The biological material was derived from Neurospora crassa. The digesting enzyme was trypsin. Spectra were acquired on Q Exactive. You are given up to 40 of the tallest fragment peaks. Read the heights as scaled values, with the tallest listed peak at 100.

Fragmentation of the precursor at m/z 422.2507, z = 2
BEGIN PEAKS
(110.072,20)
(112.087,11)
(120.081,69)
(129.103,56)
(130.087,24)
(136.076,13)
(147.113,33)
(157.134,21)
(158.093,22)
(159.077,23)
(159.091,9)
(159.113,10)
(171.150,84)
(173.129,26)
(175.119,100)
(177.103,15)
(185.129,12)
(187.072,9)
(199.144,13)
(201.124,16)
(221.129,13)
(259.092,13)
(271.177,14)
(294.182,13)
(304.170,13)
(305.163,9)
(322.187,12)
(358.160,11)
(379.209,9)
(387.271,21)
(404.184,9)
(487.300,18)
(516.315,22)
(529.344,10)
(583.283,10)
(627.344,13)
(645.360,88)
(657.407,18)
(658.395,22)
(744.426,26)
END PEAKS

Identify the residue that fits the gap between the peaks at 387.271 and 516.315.
They sit 129.044 apart, and that matches glutamate (E) (residue mass 129.043).

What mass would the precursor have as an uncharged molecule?
Using (m/z − 1.00728) × 2, the mass is 842.487 Da.

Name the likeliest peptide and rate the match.
1. VVEEVLR	99%

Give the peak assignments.
- 112.087: immonium R-NH3
- 158.093: y1-NH3
- 171.150: a2
- 175.119: y1
- 199.144: b2
- 259.092: internal EE
- 271.177: y2-NH3
- 358.160: internal VEE
- 387.271: y3
- 516.315: y4
- 627.344: y5-H2O
- 645.360: y5
- 744.426: y6

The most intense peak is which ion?
m/z 175.119 corresponds to y1, i.e. the last residue (R), charge 1+.

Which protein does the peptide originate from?
C-myc binding protein (NCU02963, Q7SH06), residues 134 to 140.